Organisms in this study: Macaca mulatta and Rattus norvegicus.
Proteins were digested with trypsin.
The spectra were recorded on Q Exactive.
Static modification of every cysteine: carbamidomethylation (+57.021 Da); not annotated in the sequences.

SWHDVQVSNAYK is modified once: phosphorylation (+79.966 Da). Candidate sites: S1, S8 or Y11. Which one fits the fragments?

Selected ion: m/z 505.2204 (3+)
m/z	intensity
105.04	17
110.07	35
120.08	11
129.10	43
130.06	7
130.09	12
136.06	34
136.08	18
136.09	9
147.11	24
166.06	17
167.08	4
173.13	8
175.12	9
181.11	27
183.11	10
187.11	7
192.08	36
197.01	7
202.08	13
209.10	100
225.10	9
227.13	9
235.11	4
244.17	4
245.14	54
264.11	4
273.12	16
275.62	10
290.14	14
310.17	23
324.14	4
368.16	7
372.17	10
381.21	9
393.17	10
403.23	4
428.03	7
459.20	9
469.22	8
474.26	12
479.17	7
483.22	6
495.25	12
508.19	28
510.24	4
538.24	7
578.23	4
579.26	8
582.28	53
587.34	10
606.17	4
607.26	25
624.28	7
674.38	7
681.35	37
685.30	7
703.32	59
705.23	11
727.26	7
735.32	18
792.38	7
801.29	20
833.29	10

The modification must be on S1, not on S8, to fit y5 at 582.28, y6 at 681.35 and b5 at 705.23. For y2 at 310.17, y5 at 582.28 and y6 at 681.35, S1 gives a match and placement on Y11 gives none. The modification is located at S1, i.e. S(ph)WHDVQVSNAYK.

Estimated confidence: 99%
Peak labels: 110.07 is Imm-H | 129.10 is y1-H2O | 130.09 is y1-NH3 | 136.08 is Imm-Y | 147.11 is y1 | 273.12 is internal SNA | 310.17 is y2 | 368.16 is b6-H3PO4²⁺ | 381.21 is y3 | 393.17 is b3-H3PO4 | 495.25 is y4 | 508.19 is b4-H3PO4 | 538.24 is internal WHDV | 582.28 is y5 | 606.17 is b4 | 607.26 is b5-H3PO4 | 681.35 is y6 | 705.23 is b5 | 735.32 is b6-H3PO4 | 792.38 is y7-NH3 | 833.29 is b6